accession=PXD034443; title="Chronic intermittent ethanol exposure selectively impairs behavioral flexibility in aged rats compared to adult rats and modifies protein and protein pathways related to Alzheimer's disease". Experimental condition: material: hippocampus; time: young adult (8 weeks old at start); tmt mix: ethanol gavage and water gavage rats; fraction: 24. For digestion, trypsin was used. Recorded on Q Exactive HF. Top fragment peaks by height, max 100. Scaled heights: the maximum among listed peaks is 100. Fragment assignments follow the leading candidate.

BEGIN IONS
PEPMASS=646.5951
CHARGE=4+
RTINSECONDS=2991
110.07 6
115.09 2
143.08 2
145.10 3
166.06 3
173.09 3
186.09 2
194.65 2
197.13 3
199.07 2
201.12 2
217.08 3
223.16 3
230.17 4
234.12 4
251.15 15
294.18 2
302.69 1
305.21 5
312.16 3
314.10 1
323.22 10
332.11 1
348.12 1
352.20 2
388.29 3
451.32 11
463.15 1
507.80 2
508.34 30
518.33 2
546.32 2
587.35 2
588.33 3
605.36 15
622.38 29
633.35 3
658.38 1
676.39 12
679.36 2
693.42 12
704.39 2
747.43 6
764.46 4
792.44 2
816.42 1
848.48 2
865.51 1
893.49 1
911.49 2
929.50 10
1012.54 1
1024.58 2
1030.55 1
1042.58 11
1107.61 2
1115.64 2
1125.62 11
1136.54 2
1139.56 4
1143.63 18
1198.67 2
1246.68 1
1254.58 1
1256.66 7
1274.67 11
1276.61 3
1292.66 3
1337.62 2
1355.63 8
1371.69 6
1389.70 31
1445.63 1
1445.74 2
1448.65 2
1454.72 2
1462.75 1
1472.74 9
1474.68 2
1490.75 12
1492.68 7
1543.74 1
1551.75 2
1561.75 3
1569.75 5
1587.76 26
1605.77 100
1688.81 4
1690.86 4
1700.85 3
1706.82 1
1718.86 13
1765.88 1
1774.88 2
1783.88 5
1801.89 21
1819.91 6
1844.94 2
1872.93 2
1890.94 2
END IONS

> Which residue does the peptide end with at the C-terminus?
K, lysine.

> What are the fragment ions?
y1 +K[+304.2071]: 451.32
y2 +G: 508.34
y3 +N: 622.38
y4 +A: 693.42
y5 +A: 764.46
y6 +T: 865.51
b6: 929.50
b7 +L: 1042.58
b8 +T: 1143.63
b9 +M: 1274.67
b10 +D: 1389.70
b11 +T: 1490.75
b12 +D: 1605.77
b13 +L: 1718.86
b14 +T: 1819.91
b15 +A: 1890.94
y3-17: 605.36
y4-17: 676.39
y5-17: 747.43
y6-17: 848.48
y10-17: 1292.66
b6-18: 911.49
b7-18: 1024.58
b8-18: 1125.62
b9-18: 1256.66
b10-18: 1371.69
b11-18: 1472.74
b12-18: 1587.76
b13-18: 1700.85
b14-18: 1801.89
b15-18: 1872.93
a8: 1115.64
a9: 1246.68
a11: 1462.75
a13: 1690.86
internal AA-28: 115.09
internal AA: 143.08
internal TA-28: 145.10
internal TA: 173.09
internal AN: 186.09
internal DT-18: 199.07
internal DT: 217.08
internal DTD-18: 314.10
internal DTD: 332.11
internal TMD: 348.12
internal MDTD: 463.15
H immonium: 110.07
intact tag: 305.21

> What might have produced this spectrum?
[+304.2071]-LHTTGDLTMDTDLTAANGK[+304.2071] (98%)

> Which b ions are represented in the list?
b6, b7, b8, b9, b10, b11, b12, b13, b14 and b15.

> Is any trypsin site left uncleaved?
No missed cleavages.

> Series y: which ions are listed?
y1, y2, y3, y4, y5 and y6.